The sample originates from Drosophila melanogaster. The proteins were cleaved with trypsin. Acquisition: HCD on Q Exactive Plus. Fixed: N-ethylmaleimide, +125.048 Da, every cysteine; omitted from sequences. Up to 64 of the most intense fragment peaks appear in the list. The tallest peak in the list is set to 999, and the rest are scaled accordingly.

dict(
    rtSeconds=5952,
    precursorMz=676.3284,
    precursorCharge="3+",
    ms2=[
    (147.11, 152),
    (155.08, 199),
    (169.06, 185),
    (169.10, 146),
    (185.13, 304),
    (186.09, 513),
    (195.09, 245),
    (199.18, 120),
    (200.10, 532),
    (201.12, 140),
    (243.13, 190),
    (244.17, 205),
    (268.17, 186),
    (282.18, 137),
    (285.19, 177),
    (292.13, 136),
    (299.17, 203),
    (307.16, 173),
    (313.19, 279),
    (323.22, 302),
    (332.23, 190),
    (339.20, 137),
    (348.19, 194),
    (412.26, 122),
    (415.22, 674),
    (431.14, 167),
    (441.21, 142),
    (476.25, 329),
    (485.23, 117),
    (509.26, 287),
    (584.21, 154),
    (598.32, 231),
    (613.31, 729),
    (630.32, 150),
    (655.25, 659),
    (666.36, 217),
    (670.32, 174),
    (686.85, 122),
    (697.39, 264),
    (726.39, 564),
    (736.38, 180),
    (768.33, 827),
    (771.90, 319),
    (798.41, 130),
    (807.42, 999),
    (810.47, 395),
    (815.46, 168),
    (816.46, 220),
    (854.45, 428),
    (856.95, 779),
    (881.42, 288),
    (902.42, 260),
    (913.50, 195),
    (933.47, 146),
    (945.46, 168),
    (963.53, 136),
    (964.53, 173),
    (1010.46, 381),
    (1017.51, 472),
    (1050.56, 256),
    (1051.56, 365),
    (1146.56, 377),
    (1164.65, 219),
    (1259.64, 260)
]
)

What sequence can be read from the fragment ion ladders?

The precursor ion (m/z 676.3284, charge 3+) has a neutral mass of 2025.963 Da.

y ladder from the C-terminus, baseline water + proton = 19.018:
y1 185.13: +166.11 = R(+10.01)
y2 348.19: +163.06 = Y
y3 476.25: +128.06 = Q
y4 613.31: +137.06 = H
y5 726.39: +113.08 = L/I
y6 854.45: +128.06 = Q
y7 1017.51: +163.06 = Y
y8 1146.56: +129.05 = E
y9 1259.64: +113.08 = L/I
What is left from the last y ion to MH+: 767.33 = residues not identified by this step

b series, N-terminal residue first, counted from a proton (1.007):
b2 195.09: +194.08 = a gap, perhaps G + H
b(n) 584.21: +389.12 = residues not identified by this step
b(n) 655.25: +71.04 = A
b(n) 768.33: +113.08 = L/I
b(n) 881.42: +113.09 = L/I
b(n) 1010.46: +129.04 = E

Combined: [194.08][389.12]ALLEYQLHQYR(+10). These steps give only the mass of each gap. I and L are not distinguished.

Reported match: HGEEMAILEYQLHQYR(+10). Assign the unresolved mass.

194.08: HG, 194.080 by calculation
389.12: EEM, 389.126 by calculation
Whole peptide: calculated 2025.961 Da, measured 2025.963.

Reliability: 0.99
Matched peaks:
y1	185.13
b2	195.09
y4++	307.16
y2	348.19
b8++	441.21
y3	476.25
y7++	509.26
b5	584.21
y4	613.31
y9++	630.32
b6	655.25
p-H2O+++	670.32
y5	726.39
b7	768.33
y6	854.45
b8	881.42
y15++	945.46
b9	1010.46
y7	1017.51
y8	1146.56
y9	1259.64